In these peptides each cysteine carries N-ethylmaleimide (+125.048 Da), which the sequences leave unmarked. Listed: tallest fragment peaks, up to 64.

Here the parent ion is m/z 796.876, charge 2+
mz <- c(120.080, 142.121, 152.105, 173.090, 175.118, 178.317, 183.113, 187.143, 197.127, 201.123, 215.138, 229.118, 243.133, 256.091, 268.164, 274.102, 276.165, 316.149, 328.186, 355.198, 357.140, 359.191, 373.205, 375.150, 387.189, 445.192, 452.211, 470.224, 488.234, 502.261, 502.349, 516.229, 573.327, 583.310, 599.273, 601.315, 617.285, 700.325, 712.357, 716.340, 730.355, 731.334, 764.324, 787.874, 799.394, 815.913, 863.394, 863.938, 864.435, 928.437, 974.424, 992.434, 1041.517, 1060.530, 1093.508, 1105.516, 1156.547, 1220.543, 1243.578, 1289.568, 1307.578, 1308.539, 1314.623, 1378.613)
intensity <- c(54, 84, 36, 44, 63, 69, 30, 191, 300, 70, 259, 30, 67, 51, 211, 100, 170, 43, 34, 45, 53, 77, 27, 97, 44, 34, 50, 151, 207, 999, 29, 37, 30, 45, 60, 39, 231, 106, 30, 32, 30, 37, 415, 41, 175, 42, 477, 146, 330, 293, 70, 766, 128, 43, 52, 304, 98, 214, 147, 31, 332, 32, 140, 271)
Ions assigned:
m/z 175.12: y1
m/z 276.17: y2
m/z 502.26: y4
m/z 617.29: y5
m/z 764.32: y6
m/z 863.39: y7
m/z 992.43: y8
m/z 1105.52: y9
m/z 1220.54: y10
m/z 1307.58: y11
m/z 1378.61: y12
m/z 215.14: b2
m/z 373.21: b4
m/z 488.23: b5
m/z 601.32: b6
m/z 730.36: b7
m/z 599.27: y5-H2O
m/z 700.33: y6-CH4SO
m/z 799.39: y7-CH4SO
m/z 928.44: y8-CH4SO
m/z 974.42: y8-H2O
m/z 1041.52: y9-CH4SO
m/z 1156.55: y10-CH4SO
m/z 1243.58: y11-CH4SO
m/z 1289.57: y11-H2O
m/z 731.33: y13-H2O++
m/z 197.13: b2-H2O
m/z 268.16: b3-H2O
m/z 355.20: b4-H2O
m/z 470.22: b5-H2O
m/z 583.31: b6-H2O
m/z 712.36: b7-H2O
m/z 187.14: a2
m/z 573.33: a6
m/z 787.87: parent-H2O++
m/z 173.09: TA internal
m/z 201.12: DI-CO internal
m/z 229.12: DI internal
m/z 243.13: IE internal
m/z 256.09: ASD-H2O internal
m/z 274.10: ASD internal
m/z 316.15: SDI internal
m/z 375.15: TASD internal
m/z 387.19: ASDI internal
m/z 445.19: SDIE internal
Candidates:
* LTASDIEVM[+15.9949]DPETR (confidence 0.99)
Elemental formula: C65H109N17O27S
Theoretical neutral mass: 1591.7400 Da
Bonds covered: 11 of 13
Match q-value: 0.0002
Measured neutral mass: 1591.737 Da

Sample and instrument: The study's record names Yarrowia lipolytica and Rhodotorula toruloides. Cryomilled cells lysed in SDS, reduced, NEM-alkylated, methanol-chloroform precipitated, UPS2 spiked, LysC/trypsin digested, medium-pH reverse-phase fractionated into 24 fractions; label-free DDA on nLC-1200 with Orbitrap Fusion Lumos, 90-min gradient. Digestion of the proteins employed trypsin. Peptides were fragmented with HCD.